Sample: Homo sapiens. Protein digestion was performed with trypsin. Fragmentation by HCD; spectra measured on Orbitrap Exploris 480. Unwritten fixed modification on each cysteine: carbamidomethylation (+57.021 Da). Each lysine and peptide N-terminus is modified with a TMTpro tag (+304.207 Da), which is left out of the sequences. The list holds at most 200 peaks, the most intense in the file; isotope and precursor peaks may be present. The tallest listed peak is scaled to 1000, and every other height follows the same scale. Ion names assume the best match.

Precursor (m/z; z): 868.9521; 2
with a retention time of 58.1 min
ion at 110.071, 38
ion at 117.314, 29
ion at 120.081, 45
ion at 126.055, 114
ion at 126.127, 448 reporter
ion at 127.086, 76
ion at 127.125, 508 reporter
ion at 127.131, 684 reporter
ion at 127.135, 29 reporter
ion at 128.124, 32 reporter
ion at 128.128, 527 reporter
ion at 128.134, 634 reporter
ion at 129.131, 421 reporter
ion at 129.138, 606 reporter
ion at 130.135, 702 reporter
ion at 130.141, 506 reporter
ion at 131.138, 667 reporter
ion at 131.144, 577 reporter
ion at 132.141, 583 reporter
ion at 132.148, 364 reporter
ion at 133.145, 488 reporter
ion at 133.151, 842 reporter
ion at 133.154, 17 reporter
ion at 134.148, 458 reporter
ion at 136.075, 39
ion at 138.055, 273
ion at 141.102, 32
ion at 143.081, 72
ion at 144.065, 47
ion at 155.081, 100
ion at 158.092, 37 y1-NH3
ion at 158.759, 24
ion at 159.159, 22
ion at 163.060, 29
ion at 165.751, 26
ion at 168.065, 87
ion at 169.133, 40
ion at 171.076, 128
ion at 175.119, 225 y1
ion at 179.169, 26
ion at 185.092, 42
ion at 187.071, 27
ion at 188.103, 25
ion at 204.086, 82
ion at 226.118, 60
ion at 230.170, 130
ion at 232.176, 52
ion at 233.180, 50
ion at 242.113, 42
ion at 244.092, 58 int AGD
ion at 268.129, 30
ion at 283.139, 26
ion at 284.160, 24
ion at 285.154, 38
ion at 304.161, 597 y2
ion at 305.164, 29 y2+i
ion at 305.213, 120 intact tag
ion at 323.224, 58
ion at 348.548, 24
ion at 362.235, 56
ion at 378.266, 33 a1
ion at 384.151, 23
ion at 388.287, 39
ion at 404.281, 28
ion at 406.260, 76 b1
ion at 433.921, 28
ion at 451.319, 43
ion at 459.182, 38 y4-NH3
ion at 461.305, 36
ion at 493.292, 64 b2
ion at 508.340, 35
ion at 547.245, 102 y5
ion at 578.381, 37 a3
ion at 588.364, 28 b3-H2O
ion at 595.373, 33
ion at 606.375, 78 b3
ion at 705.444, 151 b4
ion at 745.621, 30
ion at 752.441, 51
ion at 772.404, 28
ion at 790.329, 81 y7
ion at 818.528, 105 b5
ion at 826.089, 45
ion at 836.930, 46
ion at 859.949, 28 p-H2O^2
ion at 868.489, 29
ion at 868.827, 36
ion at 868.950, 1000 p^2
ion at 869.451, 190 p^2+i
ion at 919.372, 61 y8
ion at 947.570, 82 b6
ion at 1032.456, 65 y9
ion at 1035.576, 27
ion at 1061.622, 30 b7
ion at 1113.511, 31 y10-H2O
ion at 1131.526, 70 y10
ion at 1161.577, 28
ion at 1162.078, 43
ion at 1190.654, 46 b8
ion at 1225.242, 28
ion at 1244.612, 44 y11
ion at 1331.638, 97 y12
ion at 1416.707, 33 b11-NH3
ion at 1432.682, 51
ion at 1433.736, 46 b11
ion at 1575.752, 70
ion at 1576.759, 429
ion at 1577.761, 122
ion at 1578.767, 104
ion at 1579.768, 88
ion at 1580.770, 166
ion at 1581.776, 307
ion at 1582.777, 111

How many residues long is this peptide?
13 residues long.

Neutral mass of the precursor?
A neutral mass of 1735.890 Da follows from (m/z − 1.00728) × 2.

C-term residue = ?
Residue: arginine (R).

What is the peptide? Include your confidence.
TSLVIENEAGDER (prob. 0.99)

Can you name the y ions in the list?
y1, y2, y5, y7, y8, y9, y10, y11 and y12.

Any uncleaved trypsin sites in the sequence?
No, none.

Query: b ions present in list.
b1, b2, b3, b4, b5, b6, b7, b8 and b11.

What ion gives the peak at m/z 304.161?
The annotation at m/z 304.161 is y2, which stands for the last 2 residues (ER), charge 1+.